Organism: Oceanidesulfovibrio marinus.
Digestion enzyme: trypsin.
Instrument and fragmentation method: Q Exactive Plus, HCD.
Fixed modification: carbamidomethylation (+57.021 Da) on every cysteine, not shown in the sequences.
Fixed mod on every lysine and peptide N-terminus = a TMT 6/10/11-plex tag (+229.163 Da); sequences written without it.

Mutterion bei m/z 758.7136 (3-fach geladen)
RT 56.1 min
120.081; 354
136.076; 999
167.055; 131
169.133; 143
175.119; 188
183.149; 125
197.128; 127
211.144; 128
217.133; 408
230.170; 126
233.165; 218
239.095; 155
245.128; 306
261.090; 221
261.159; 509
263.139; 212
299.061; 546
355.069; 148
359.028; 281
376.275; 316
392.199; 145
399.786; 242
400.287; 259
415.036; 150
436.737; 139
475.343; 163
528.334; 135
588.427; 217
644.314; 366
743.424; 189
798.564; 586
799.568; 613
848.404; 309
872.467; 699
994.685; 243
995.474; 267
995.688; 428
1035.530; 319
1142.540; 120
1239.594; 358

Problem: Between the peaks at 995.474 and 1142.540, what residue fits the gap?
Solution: The spacing of 147.066 matches phenylalanine (F), whose residue mass is 147.068.

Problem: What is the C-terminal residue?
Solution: R, that is, arginine.

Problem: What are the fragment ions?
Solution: 175.119 y1+, 644.314 y5+, 848.404 y7+, 995.474 y8+, 1142.540 y9+, 1239.594 y10+, 528.334 b3+, 743.424 b5+, 872.467 b6+, 1035.530 b7+, 392.199 internal PFF, 120.081 imm. F, 136.076 imm. Y, 230.170 intact tag

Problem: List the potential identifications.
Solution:
- QLGSQEYPFFGFPGWER (99%)